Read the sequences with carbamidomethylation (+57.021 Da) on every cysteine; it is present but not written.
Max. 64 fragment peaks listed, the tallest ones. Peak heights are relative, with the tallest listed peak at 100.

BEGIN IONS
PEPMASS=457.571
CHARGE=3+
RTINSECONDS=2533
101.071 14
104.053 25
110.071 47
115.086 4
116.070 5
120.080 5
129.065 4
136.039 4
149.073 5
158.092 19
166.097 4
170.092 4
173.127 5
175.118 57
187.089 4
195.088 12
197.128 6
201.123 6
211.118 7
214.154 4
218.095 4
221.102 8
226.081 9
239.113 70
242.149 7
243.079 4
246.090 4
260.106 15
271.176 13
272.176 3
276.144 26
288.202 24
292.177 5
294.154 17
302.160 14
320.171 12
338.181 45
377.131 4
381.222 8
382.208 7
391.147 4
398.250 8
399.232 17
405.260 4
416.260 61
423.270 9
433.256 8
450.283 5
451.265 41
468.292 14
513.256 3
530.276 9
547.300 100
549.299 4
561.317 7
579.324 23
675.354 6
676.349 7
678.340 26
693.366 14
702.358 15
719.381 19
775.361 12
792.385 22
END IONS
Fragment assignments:
* 101.071 = imm. Q
* 104.053 = imm. M
* 110.071 = imm. H
* 158.092 = y1-NH3
* 173.127 = TV-CO internal
* 175.118 = y1
* 201.123 = TV internal
* 211.118 = a2
* 214.154 = LQ-CO internal
* 218.095 = NM-CO internal
* 221.102 = b2-H2O
* 239.113 = b2
* 242.149 = LQ internal
* 246.090 = NM internal
* 260.106 = MQ internal
* 271.176 = y2-NH3
* 288.202 = y2
* 320.171 = b3-H2O
* 338.181 = b3
* 377.131 = NMM internal
* 391.147 = MMQ internal
* 398.250 = y3-H2O
* 399.232 = y3-NH3
* 416.260 = y3
* 423.270 = a4
* 433.256 = b4-H2O
* 451.265 = b4
* 530.276 = y4-NH3
* 547.300 = y4
* 561.317 = b5-H2O
* 579.324 = b5
* 675.354 = b6-H2O
* 678.340 = y5
* 693.366 = b6
* 775.361 = y6-NH3
* 792.385 = y6
Best hit: HTVLQNMMQLR
Match confidence: 0.99
Formula: C57H99N19O16S2
Calculated mass: 1369.6959 Da
Explained intensity: 78%

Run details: Sample details: run type: standard. Spectra were acquired by HCD fragmentation. Material: synthetic peptides.